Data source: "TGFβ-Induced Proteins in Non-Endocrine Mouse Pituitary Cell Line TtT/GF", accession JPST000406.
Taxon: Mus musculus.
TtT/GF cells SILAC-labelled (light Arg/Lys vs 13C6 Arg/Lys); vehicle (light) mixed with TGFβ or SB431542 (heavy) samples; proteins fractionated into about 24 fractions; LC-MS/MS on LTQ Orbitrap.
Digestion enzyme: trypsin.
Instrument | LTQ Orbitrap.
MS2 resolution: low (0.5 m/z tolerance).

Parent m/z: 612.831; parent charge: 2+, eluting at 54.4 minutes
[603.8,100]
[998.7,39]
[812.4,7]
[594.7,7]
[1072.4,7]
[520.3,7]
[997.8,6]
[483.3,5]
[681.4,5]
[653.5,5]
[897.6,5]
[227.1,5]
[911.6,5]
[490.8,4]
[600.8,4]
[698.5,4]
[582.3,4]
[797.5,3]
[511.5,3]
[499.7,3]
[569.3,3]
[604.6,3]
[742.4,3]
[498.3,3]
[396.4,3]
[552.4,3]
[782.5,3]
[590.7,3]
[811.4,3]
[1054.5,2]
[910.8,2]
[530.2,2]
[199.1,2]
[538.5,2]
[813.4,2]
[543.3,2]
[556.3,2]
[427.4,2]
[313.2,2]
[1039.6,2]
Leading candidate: ILTDEAVSGWK(+6.02), probability 99%
Molecular formula: C49[13C]6H87N13O18 | Calculated monoisotopic mass: 1223.6493 Da | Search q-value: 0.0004 | Protein match: Ubiquitin carboxyl-terminal hydrolase 9X (Usp9x, P70398) | Protein positions: 131-141 | Stretches of unproven order: G9-W10
Peak annotations:
[603.8,100] = prec-H2O 2+
[998.7,39] = y(9)
[812.4,7] = none
[594.7,7] = none
[1072.4,7] = b(10)
[520.3,7] = none
[997.8,6] = none
[483.3,5] = y(4)
[681.4,5] = none
[653.5,5] = y(6)
[897.6,5] = y(8)
[227.1,5] = b(2)
[911.6,5] = none
[490.8,4] = none
[600.8,4] = none
[698.5,4] = none
[582.3,4] = y(5)
[797.5,3] = none
[511.5,3] = none
[499.7,3] = none
[569.3,3] = none
[604.6,3] = none
[742.4,3] = b(7)
[498.3,3] = none
[396.4,3] = y(3)
[552.4,3] = none
[782.5,3] = y(7)
[590.7,3] = none
[811.4,3] = b(8)-H2O
[1054.5,2] = b(10)-H2O
[910.8,2] = none
[530.2,2] = none
[199.1,2] = a(2)
[538.5,2] = none
[813.4,2] = none
[543.3,2] = none
[556.3,2] = none
[427.4,2] = none
[313.2,2] = none
[1039.6,2] = none